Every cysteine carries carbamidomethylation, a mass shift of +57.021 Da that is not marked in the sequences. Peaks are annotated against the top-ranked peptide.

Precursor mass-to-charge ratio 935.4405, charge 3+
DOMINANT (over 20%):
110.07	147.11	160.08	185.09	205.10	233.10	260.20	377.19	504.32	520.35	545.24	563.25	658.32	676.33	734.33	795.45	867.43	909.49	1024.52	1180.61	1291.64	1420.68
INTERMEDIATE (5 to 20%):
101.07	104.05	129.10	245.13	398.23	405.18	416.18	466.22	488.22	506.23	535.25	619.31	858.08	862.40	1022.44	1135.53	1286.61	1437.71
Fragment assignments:
ion	m/z
immonium Q	101.07
immonium M	104.05
immonium H	110.07
y1-H2O	129.10
y1	147.11
int. PS	185.09
a2	205.10
b2	233.10
int. PF	245.13
y2	260.20
y7^2	398.23
int. PSGY	405.18
y4	504.32
int. PSGYT	506.23
int. PSGYTL	619.31
y7	795.45
y23^3	858.08
y8	909.49
y9	1024.52
y11	1180.61
y23^2	1286.61
y12-H2O	1291.64
y13-NH3	1420.68
y13	1437.71
ID: MTPSGYTLDQCIQT(+27.99)GVDNPGHPFIK
Confidence: 40%
Measured neutral mass: 2803.300 Da

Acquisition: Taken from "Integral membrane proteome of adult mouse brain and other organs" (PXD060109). The sample analysed here came from Mus musculus. The sample: genotype: wild type; material: heart; extract: integral membrane fraction (carbonate-extracted); time: adult. Digestion protease: trypsin.